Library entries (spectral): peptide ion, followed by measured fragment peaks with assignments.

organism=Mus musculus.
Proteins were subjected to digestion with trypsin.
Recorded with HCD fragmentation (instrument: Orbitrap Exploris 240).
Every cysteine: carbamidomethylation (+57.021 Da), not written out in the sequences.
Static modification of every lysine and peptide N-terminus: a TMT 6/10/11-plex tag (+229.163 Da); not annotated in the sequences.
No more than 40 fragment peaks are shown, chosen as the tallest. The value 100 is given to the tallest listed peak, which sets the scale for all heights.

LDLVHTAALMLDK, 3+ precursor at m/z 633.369
670.423:100.0 b4+
110.070:90.3 immonium H
376.270:50.7 y1+
571.356:46.9 b3+
445.762:45.6 b6-H2O++
735.414:41.9 y4+
458.274:37.9 b2+
454.767:35.2 b6++
404.244:33.0 b5++
525.803:32.3 b8++
481.280:30.4 b7-H2O++
604.377:27.4 y3+
230.166:26.4 whole tag
490.285:25.3 b7++
491.294:20.9 y2+
848.495:17.4 y5+
467.283:17.1
919.535:15.5 y6+
516.797:14.6 b8-H2O++
642.427:10.9 a4+
432.752:10.6
468.272:9.5
120.079:9.0
990.569:7.7 y7+
431.765:7.4
644.355:6.3
239.110:6.1 int(HT)
1091.614:6.0 y8+
543.361:5.9 a3+
173.090:5.8 int(TA)
440.769:4.8
643.351:4.7
828.472:4.6
807.478:4.4 b5+
390.247:4.4
669.421:4.4
228.108:4.2
445.737:4.0
670.472:3.9
757.436:3.6
ID confidence: very high

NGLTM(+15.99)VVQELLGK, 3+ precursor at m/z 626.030
433.290:100.0 y2+
762.387:64.3 b5+
376.269:41.6 y1+
372.694:39.9
546.372:39.4 y3+
861.454:38.8 b6+
597.347:32.4 b4-H2O+
228.105:31.5
659.455:19.3 y4+
698.391:17.1 b5-CH4SO+
230.166:16.6 whole tag
615.357:16.2 b4+
120.079:15.2
609.315:14.6
381.697:12.8
258.104:12.4 int(QE)
452.191:12.3
299.178:11.8
514.309:11.2 b3+
788.495:10.7 y5+
916.463:10.7
149.575:10.3
431.232:9.9
299.232:9.8
110.650:9.5
798.449:9.3
113.892:9.3
415.030:9.0
164.561:8.8
903.575:8.8
548.704:8.7
157.989:8.4
1019.891:8.4
166.985:8.3
197.187:8.3
136.074:8.1
417.320:8.1
329.072:8.0
ID confidence: very high

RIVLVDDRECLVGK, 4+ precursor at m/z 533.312
433.291:100.0 y2+
657.356:80.1
607.840:51.9
230.166:47.0 whole tag
505.311:45.8
376.270:45.2 y1+
603.320:43.0 y8++
621.838:41.7
656.854:40.8
565.296:36.1
463.299:32.3 b6++
621.338:32.0
581.388:31.2 b3-NH3+
110.070:29.7
660.832:29.5 y9++
785.937:29.0
228.104:26.3
545.806:25.2 y7++
654.867:24.8 b9-NH3++
564.796:24.6
520.812:23.9 b7++
607.338:23.6
590.348:22.9 b8-NH3++
633.366:22.2
486.601:21.4
517.840:21.0
524.630:20.7
482.323:20.4 b2-NH3+
616.341:19.8
734.882:19.4 b10-NH3++
710.366:18.8 y10++
248.177:18.7
133.041:17.4 immonium C(cam)
643.359:17.3
925.590:16.4 b6+
555.790:16.3
524.295:16.2
689.882:15.6
689.376:15.5
766.906:14.8 y11++
ID confidence: very high

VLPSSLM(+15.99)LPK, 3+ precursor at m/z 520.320
473.321:100.0 y2+
713.428:52.3 b5+
442.316:38.4 b2+
695.417:35.7 b5-H2O+
376.270:23.9 y1+
826.510:22.8 b6+
230.166:15.4 whole tag
329.233:14.0 b1+
237.164:13.8 y2++
626.398:11.4 b4+
685.433:9.9 a5+
608.387:9.7 b4-H2O+
586.404:9.5 y3+
798.515:7.9 a6+
233.128:7.6 int(LM(+15.99)-CO)
339.208:6.4
669.440:5.9 y4-CH4SO+
909.546:5.5 b7-CH4SO+
808.499:5.1 b6-H2O+
180.099:4.6
973.542:4.5 b7+
596.388:4.0
381.752:3.8
348.213:3.8
301.239:3.6 a1+
169.131:3.4
497.821:3.3
472.318:2.7
261.123:2.4 int(LM(+15.99))
236.099:2.4
733.435:2.3 y4+
598.401:2.1 a4+
414.322:2.1 a2+
712.424:1.7
228.104:1.6
677.407:1.6
683.418:1.6
780.506:1.6
315.197:1.5
304.697:1.4
ID confidence: very high

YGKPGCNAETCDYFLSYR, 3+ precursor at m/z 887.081
848.415:100.0 y6+
230.166:91.8 whole tag
906.411:77.3 b12++
175.116:44.1 y1+
136.074:33.4 immonium Y
718.361:31.8 b9++
404.254:31.4 b3++
1852.732:30.7 y15+
618.325:28.6 b7++
1224.512:25.4 y9+
639.846:25.1
1251.555:24.7
650.378:21.3
425.207:20.3 y3+
467.275:18.9
807.502:17.8 b3+
120.079:17.8 immonium F
653.844:17.3 b8++
604.329:17.1
393.228:17.1 b1+
228.104:16.9
1123.471:16.5 y8+
538.290:15.5 y4+
1134.509:15.1
649.379:15.1
450.249:14.9 b2+
1424.594:14.4 y11+
1353.559:13.9 y10+
652.386:12.8
898.403:12.7
321.151:12.6 y2-NH3+
390.257:12.4
987.941:12.1 b13++
1061.476:12.0 b14++
963.443:11.8 y7+
547.306:11.7
1005.322:11.3
365.233:10.9 a1+
622.382:10.2
685.354:9.8 y5+
ID confidence: very high